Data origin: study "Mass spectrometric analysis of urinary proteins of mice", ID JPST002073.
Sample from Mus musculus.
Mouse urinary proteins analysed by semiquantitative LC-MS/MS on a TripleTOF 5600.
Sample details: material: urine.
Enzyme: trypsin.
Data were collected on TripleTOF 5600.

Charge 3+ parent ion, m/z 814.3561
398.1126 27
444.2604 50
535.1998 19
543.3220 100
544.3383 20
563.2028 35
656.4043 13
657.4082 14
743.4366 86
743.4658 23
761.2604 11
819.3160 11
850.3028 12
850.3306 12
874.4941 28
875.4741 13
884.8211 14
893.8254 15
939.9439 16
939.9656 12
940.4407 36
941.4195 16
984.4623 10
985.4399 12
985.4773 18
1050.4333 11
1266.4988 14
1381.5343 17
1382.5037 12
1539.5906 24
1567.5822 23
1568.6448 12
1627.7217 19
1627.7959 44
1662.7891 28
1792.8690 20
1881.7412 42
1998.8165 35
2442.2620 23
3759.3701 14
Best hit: (pyro)-QC(cam)SGFSESDERDWMSIVTPAR (probable, 90%)
Modified residues: cyclisation to pyroglutamate on the N-terminus and carbamidomethylation on C2
Calculated mass: 2440.0424 Da
Intensity explained: 54%
Cleavages seen: 7 of 20
Species: Mus musculus
Precursor neutral mass: 2440.046 Da
Stretches of unproven order: Q1-F5, S6-E7, S8-W13, T18-R21
Fragment annotation:
398.1126 b4-H2O
444.2604 y4
535.1998 a5
543.3220 y5
563.2028 b5
656.4043 y6
743.4366 y7
761.2604 b7-H2O
874.4941 y8
884.8211 b15-NH3++
939.9439 y16++
1539.5906 a13
1567.5822 b13
1662.7891 y14
1881.7412 b16-NH3